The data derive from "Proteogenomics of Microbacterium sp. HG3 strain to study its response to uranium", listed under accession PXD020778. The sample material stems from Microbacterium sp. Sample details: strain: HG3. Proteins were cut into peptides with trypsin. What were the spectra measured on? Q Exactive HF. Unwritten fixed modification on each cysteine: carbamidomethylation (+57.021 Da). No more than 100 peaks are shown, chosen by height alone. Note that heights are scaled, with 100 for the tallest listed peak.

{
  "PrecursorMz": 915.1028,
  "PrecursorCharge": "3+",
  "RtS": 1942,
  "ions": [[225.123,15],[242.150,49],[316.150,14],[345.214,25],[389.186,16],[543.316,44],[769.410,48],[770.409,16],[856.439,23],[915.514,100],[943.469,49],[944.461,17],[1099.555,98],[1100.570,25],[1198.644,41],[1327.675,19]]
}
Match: IQM[Oxidation]M[Oxidation]STGANHEALEVGVSSPEPTPTK
Certainty: strong, 90%
Modified residues: oxidation on M3 and oxidation on M4; Chemical formula: C114H187N31O43S2; Calculated mass: 2742.2840 Da; Precursor error: +0.9 ppm; Share of listed intensity explained: 74%; Protein: Elongation factor 4 (lepA, A0AAJ5VDQ4)
Annotated peaks:
ion	m/z
y3+	345.214
y5+	543.316
y7+	769.410
y8+	856.439
y9+	943.469
y11+	1099.555
y12+	1198.644
y13+	1327.675
b2+	242.150
b3+	389.186
b2-NH3+	225.123
y7+ isotope	770.409